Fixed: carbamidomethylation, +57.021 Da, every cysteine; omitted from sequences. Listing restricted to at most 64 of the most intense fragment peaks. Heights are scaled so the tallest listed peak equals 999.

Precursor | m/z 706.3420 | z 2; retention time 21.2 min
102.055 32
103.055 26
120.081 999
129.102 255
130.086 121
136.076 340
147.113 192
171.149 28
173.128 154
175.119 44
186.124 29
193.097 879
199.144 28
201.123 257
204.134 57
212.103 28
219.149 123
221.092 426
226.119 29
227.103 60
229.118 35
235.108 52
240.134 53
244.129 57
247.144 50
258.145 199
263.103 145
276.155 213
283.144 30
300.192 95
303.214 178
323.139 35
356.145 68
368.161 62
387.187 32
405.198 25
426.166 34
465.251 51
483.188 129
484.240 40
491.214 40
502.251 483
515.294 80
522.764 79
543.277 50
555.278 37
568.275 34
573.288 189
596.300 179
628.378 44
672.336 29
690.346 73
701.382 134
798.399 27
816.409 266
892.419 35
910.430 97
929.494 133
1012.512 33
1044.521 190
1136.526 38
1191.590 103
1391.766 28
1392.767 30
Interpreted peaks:
immonium E	102.06
immonium F	120.08
y1-H2O	129.10
y1-NH3	130.09
immonium Y	136.08
y1	147.11
a2	193.10
internal DI-CO	201.12
b2	221.09
internal PE	227.10
internal DI	229.12
internal FD-CO	235.11
internal DK	244.13
y2-H2O	258.15
internal FD	263.10
y2	276.16
internal PEE	356.15
b3	368.16
y3-H2O	387.19
y3	405.20
internal YFD	426.17
y8++	465.25
b4	483.19
y4-H2O	484.24
internal FDID	491.21
y4	502.25
y9++	522.76
y5-H2O	555.28
y5	573.29
y10++	596.30
y6	701.38
y7-H2O	798.40
y7	816.41
b8-H2O	892.42
b8	910.43
y8	929.49
y9	1044.52
b10	1136.53
y10	1191.59
Putative peptide: GYFDIDKAPEEK
P(correct): 0.99
Modified residues: none | Molecular formula: C64H94N14O22 | Monoisotopic mass: 1410.6667 Da | Intensity explained: 83% | Protein: Elongation factor Tu (tuf, B5Y989) | Protein positions: 46-57 | Observed mass: 1410.669 Da | Order taken from the database: G1-Y2

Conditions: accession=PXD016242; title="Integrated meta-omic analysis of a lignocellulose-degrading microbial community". Sample conditions: organism: SEM1b microbial consortium (Ruminiclostridium thermocellum, Coprothermobacter proteolyticus, Methanothermobacter thermautotrophicus and others); material: cells from culture; medium: spruce cellulose medium; time: 38 h. The proteins underwent trypsin digestion. Data were collected with HCD fragmentation on Q Exactive.